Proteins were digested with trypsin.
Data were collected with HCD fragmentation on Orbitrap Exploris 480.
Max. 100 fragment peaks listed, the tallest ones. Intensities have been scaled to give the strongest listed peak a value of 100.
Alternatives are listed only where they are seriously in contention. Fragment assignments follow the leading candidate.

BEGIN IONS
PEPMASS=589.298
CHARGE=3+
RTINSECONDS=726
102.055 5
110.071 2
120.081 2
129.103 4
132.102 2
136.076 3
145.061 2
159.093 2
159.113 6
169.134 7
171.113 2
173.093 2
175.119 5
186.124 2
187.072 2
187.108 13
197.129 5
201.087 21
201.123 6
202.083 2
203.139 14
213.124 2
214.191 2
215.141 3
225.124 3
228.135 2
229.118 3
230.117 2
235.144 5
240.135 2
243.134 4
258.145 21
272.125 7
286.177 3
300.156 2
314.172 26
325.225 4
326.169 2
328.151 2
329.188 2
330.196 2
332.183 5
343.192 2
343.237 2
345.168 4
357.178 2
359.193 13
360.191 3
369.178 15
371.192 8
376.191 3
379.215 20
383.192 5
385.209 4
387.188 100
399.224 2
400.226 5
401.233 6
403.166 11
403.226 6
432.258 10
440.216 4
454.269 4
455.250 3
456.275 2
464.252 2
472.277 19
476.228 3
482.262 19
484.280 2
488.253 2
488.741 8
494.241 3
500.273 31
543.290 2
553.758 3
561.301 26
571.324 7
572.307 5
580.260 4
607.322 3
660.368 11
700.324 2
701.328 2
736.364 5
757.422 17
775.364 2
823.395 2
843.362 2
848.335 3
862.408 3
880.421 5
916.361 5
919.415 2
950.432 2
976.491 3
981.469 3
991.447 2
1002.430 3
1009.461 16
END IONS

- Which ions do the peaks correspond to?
  102.055 = imm(E); 110.071 = imm(H); 175.119 = y1; 228.135 = b2; 240.135 = int GTV-H2O; 258.145 = int GTV; 326.169 = int EPV; 357.178 = b3; 379.215 = y7++; 383.192 = int GEPV; 387.188 = int LESG; 432.258 = y4; 476.228 = b4-H2O; 494.241 = b4; 543.290 = y5-H2O; 553.758 = b10++; 561.301 = y5; 607.322 = b5; 660.368 = y6; 736.364 = b6; 757.422 = y7; 823.395 = b7; 862.408 = b8-H2O; 880.421 = b8; 981.469 = a9; 991.447 = b9-H2O; 1009.461 = b9

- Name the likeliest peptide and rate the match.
  LNEHLESGEPVEGTVR
Reliability: almost certain, 99%

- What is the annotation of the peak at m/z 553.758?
  The signal at m/z 553.758 is annotated b10++: the first 10 residues (LNEHLESGEP), charge 2+.

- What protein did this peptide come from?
  4-hydroxy-3-methylbut-2-enyl diphosphate reductase (ispH, A0A1M6HHQ0, Desulfofundulus thermosubterraneus), residues 425 to 440.

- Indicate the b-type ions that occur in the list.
  b2, b3, b4, b5, b6, b7, b8, b9 and b10.